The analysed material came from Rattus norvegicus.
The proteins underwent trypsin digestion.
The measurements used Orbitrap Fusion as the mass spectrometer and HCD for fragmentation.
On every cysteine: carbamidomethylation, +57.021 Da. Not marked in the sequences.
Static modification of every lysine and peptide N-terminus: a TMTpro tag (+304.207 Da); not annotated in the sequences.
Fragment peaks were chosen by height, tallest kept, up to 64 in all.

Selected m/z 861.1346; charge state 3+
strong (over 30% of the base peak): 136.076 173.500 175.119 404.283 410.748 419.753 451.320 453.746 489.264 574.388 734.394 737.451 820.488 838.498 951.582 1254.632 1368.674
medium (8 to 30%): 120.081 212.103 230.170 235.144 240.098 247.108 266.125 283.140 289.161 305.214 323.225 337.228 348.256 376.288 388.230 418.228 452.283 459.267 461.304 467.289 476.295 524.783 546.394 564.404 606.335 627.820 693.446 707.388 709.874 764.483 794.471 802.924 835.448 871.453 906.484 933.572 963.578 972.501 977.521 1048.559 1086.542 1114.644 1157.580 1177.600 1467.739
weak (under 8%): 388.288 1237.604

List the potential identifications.
VGLYTIYVNPANTHQFAVGGR, 0.99

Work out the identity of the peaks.
175.119 [y1 +R] | 289.161 [y3 +GG] | 388.230 [y4 +V] | 459.267 [y5 +A] | 606.335 [y6 +F] | 734.394 [y7 +Q] | 871.453 [y8 +H] | 972.501 [y9 +T] | 1086.542 [y10 +N] | 1157.580 [y11 +A] | 1254.632 [y12 +P] | 627.820 [y12^2] | 1368.674 [y13 +N] | 1467.739 [y14 +V] | 404.283 [b1 +V] | 461.304 [b2 +G] | 574.388 [b3 +L] | 737.451 [b4 +Y] | 838.498 [b5 +T] | 951.582 [b6 +I] | 1114.644 [b7 +Y] | 1237.604 [y12-NH3] | 820.488 [b5-H2O] | 933.572 [b6-H2O] | 376.288 [a1] | 546.394 [a3] | 212.103 [int NP] | 266.125 [int HQ] | 283.140 [int NPA] | 120.081 [imm(F)] | 136.076 [imm(Y)] | 305.214 [whole tag]

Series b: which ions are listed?
b1, b2, b3, b4, b5, b6 and b7.

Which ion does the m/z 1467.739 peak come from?
At m/z 1467.739 the ion is y14, which denotes the last 14 residues (VNPANTHQFAVGGR), charge 1+.

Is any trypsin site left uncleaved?
The peptide contains none.